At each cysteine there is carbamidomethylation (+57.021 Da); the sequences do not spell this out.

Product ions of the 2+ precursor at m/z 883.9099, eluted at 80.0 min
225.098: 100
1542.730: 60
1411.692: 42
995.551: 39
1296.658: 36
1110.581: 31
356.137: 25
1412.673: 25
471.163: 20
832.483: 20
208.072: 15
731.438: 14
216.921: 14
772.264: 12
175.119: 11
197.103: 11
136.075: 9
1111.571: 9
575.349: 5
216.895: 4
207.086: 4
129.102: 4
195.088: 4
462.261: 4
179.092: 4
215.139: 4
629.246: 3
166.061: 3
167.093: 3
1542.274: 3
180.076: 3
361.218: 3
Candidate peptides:
1. SHMDWDYTGVLTSVR: almost certain, 99%
Mods: none; Calculated monoisotopic mass: 1765.8094 Da; Intensity explained: 83%; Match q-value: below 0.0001; Order not shown by the fragments: S1-H2, G9-V10, S13-V14
Fragment ions: 136.08 imm. Y, 175.12 y1, 197.10 a2, 207.09 b2-H2O, 215.14 int LT, 225.10 b2, 356.14 b3, 361.22 y3, 462.26 y4, 471.16 b4, 575.35 y5, 731.44 y7, 772.26 b6, 832.48 y8, 995.55 y9, 1110.58 y10, 1296.66 y11, 1411.69 y12, 1542.73 y13

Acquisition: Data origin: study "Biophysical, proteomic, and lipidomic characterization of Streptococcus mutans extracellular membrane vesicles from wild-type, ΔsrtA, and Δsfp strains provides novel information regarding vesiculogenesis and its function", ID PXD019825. Organism(s): Streptococcus mutans serotype C. Sample conditions: material: cytoplasmic membrane; medium: Terleckyj defined medium; genotype: srtA deletion. Digest: trypsin. The peptides were measured on Q Exactive HF.